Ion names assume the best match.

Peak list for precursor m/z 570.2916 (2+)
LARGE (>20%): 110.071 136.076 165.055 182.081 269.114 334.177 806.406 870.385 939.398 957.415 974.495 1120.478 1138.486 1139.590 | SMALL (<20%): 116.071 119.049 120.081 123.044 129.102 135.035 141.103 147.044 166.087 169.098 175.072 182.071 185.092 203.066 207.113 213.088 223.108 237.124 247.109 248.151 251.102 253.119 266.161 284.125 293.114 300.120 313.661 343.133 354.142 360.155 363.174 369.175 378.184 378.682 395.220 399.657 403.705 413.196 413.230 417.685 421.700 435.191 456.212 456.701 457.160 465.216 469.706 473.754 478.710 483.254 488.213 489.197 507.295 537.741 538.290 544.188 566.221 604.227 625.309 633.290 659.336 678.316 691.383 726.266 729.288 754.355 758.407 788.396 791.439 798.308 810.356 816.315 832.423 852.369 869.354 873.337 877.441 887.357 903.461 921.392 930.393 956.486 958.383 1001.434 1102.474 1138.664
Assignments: 166.087 is y(1) +F | 237.124 is y(2) +A | 334.177 is y(3) +P | 633.290 is y(6) +PSD | 507.295 is b(4) | 691.383 is b(6) +PS | 806.406 is b(7) +D | 403.705 is b(7)^2+ | 903.461 is b(8) +P | 974.495 is b(9) +A | 788.396 is b(7)-H2O | 956.486 is b(9)-H2O | 284.125 is DPA internal | 300.120 is PSD internal | 435.191 is YSPS internal | 120.081 is imm(F) | 136.076 is imm(Y)
Candidates, best first:
- KKYSPSDPAF: very strong, 99%
Mods: none
Monoisotopic mass: 1138.5659 Da
Intensity explained: 25%
Backbone bonds with an ion: 5 of 9
Taxon: Homo sapiens
Order taken from the database: K1-S4, P5-S6

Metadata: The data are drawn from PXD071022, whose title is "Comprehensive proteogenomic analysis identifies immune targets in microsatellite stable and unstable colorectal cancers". The sample under study is from Homo sapiens. The sample: material: primary tumor tissue (colon); clinical group: colorectal adenocarcinoma; extract: HLA class I peptides (W6/32 immunoprecipitation). The experiment did not involve protease digestion of the sample. Recorded on Orbitrap Ascend.